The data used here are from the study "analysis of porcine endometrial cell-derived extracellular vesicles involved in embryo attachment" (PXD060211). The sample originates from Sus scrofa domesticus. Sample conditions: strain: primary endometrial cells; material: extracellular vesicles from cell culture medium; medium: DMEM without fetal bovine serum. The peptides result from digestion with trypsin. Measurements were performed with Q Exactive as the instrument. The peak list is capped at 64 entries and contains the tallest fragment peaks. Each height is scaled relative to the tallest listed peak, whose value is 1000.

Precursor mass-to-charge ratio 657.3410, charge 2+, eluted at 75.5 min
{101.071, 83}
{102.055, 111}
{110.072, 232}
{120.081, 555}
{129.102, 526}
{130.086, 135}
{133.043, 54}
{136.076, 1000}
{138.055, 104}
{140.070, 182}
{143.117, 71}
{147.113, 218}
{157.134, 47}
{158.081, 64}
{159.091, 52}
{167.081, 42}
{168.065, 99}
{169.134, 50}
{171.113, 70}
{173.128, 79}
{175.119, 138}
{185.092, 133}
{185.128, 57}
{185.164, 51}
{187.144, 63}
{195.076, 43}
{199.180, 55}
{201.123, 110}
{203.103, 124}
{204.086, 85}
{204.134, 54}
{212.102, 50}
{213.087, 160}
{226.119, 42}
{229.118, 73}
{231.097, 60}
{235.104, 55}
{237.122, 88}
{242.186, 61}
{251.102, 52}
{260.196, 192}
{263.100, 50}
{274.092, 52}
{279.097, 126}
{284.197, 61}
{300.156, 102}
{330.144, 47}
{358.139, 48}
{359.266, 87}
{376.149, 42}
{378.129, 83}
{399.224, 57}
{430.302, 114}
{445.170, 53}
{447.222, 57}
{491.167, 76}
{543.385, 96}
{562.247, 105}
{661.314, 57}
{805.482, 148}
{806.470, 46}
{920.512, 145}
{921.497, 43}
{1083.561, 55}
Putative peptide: ETYDFDIAVLK
Conf.: 0.90
Other contenders: -
Chemical formula: C61H92N12O20; Intensity explained: 67%; Backbone bonds with an ion: 8 of 10; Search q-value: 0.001; Measured neutral mass: 1312.667 Da; Order not shown by the fragments: E1-T2, F5-D6
Peak assignments: 102.06 is a1, 120.08 is Imm-F, 129.10 is y1-H2O, 130.09 is y1-NH3, 136.08 is Imm-Y, 143.12 is internal AV-CO, 147.11 is y1, 157.13 is internal IA-CO, 171.11 is internal AV, 185.13 is internal IA, 201.12 is internal DI-CO, 203.10 is a2, 213.09 is b2-H2O, 229.12 is internal DI, 231.10 is b2, 242.19 is y2-H2O, 251.10 is internal YD-CO, 260.20 is y2, 263.10 is internal DF, 279.10 is internal YD, 284.20 is internal IAV, 300.16 is internal DIA, 359.27 is y3, 376.15 is b3-H2O, 378.13 is internal DFD, 399.22 is internal DIAV, 430.30 is y4, 447.22 is internal FDIA, 543.39 is y5, 805.48 is y7, 920.51 is y8, 1083.56 is y9